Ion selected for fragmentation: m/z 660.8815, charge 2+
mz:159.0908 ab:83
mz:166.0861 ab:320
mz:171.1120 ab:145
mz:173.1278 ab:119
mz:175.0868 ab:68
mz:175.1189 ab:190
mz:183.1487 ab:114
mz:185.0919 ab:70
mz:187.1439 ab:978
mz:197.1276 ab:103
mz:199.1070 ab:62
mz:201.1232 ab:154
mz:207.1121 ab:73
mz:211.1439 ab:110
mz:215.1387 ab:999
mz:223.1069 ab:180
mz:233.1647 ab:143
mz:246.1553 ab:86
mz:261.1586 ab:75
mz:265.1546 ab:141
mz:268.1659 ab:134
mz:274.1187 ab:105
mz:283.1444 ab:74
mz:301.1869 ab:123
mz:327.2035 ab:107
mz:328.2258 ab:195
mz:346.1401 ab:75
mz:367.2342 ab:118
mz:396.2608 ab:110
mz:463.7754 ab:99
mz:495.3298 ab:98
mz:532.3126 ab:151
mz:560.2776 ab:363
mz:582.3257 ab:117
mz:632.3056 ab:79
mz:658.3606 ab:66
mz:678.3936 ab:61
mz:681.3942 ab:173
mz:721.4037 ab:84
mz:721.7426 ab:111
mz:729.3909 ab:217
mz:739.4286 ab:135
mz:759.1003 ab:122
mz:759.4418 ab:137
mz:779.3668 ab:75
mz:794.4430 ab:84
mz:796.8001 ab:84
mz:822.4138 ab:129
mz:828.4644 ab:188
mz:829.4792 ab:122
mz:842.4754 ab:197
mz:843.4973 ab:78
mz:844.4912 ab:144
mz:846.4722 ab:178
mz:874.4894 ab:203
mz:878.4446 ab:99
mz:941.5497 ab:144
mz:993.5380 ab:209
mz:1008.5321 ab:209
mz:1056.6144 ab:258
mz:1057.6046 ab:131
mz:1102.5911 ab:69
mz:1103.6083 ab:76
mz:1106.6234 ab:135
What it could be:
  TLLFGEKPVAVF - 0.99
Formula: C65H101N13O16 | Explained intensity: 42% | Cleavages seen: 6 of 11 | Observed mass: 1319.748 Da | Order not fixed by the main ion series: T1-L2, E6-A10
What each peak is: 166.0861 [y1 +F], 265.1546 [y2 +V], 846.4722 [y8], 993.5380 [y9 +F], 1106.6234 [y10 +L], 215.1387 [b2 +TL], 328.2258 [b3 +L], 532.3126 [b5 +FG], 1056.6144 [b10], 828.4644 [y8-H2O], 197.1276 [b2-H2O], 187.1439 [a2], 268.1659 [internal PVA], 367.2342 [internal PVAV], 396.2608 [internal KPVA]

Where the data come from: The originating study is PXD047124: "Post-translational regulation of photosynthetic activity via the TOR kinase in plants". Derived from Nicotiana benthamiana. Agroinfiltrated leaves; biotin-labelled proteins enriched on streptavidin beads, or GFP-fusions immunoprecipitated with anti-GFP nanobody beads; on-bead or S-trap trypsin digestion; C18 nanoLC, Q Exactive Plus positive mode, top-10 DDA. Cleavage enzyme: trypsin. For these spectra the fragmentation method was HCD.